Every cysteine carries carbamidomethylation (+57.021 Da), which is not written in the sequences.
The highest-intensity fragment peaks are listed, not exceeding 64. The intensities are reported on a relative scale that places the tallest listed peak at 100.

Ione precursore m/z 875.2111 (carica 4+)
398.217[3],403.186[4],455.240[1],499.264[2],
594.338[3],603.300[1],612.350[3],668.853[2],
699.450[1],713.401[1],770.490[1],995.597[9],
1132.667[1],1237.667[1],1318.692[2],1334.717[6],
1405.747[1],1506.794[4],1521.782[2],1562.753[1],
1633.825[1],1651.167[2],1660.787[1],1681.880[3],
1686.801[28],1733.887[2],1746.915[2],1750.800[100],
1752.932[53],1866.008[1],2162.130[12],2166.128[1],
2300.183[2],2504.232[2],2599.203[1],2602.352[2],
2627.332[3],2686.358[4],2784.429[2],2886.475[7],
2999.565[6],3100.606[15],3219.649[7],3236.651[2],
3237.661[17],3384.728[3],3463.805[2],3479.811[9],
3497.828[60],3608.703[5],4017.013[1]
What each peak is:
699.450 → y6
770.490 → y7 +A
995.597 → y9 +PQ
2162.130 → y21
2686.358 → y26
2886.475 → y28 +TV
2999.565 → y29 +L
3100.606 → y30 +T
3237.661 → y31 +H
3384.728 → y32 +F
398.217 → b3 +LFH
499.264 → b4 +T
612.350 → b5 +L
713.401 → b6 +T
668.853 → b12(2+)
1633.825 → b15 +PEA
1746.915 → b16 +L
3219.649 → y31-H2O
594.338 → b5-H2O
1318.692 → b12-H2O
3497.828 → precursor
Candidate: LFHTLTVQASTHPEALAGTGFEGHPQAVLQAIR, high
Elemental formula: C157H245N45O46
Calculated mass: 3496.8215 Da
Error: -1.8 ppm
Intensity explained: 40%
Backbone bonds with an ion: 13 of 32
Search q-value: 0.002
From protein: Sulfhydryl oxidase 2 (Qsox2, Q3TMX7)
Position in protein: 429-461
Species: Mus musculus
Measured neutral mass: 3496.815 Da
Stretches of unproven order: Q8-H12, P13-A15, A17-H24, P25-Q26, V28-R33

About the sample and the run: The sample derives from Mus musculus. Peptides were produced with trypsin as the protease. Analysis was carried out on timsTOF Pro. Where isotope peaks gave a fragment's charge, it was converted to its singly charged m/z.